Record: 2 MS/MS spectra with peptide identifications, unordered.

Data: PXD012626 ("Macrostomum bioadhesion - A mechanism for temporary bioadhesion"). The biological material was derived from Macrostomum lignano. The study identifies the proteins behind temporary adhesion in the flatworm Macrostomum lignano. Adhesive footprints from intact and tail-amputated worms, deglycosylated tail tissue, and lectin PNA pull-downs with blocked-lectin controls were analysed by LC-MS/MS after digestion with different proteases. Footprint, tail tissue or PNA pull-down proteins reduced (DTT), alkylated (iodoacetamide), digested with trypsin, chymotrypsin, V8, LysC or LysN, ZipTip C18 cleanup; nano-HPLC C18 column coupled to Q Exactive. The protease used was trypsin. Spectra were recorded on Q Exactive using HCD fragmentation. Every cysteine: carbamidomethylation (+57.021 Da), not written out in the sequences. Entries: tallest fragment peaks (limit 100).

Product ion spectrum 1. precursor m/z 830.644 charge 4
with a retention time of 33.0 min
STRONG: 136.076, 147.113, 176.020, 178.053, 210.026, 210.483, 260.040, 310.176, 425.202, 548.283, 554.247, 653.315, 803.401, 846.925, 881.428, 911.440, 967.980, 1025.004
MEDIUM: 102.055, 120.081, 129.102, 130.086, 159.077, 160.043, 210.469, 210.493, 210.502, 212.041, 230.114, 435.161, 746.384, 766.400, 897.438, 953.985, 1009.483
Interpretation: RYLDGLTAERTSQNSELNNM[+15.9949]QDLVEDYK at M+1 (0.98)
Organism: Homo sapiens
Ion assignments: immonium E (102.055), y1-H2O (129.102), y1-NH3 (130.086), immonium Y (136.076), y1 (147.113), y2 (310.176), y3 (425.202), b4 (548.283), y4 (554.247), y5 (653.315), b13++ (746.384), y6 (766.400), b14++ (803.401), b15++ (846.925), y7 (881.428), b16++ (911.440), b17++ (967.980), y8 (1009.483), b18++ (1025.004)

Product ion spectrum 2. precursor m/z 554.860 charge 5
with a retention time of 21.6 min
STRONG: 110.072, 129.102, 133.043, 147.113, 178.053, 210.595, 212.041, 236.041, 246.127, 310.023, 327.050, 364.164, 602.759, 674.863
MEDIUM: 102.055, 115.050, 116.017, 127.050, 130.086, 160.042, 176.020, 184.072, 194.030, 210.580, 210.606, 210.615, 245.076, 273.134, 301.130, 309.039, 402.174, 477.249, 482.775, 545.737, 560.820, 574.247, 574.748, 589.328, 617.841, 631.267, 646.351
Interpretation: HYSSSRSGGGGGGGGCGGGGGVSSLRISSSK at M+1 (0.90)
Organism: Homo sapiens
Ion assignments: immonium H (110.072), y1-H2O (129.102), y1-NH3 (130.086), immonium C(cam) (133.043), y1 (147.113), a2 (273.134), b2 (301.130), b12+++ (364.164), b14+++ (402.174), y9++ (482.775), b12++ (545.737), y11++ (560.820), b13++ (574.247), b13++ 13C (574.748), y12++ (589.328), b14++ (602.759), y13++ (617.841), b15++ (631.267), y14++ (646.351), y15++ (674.863)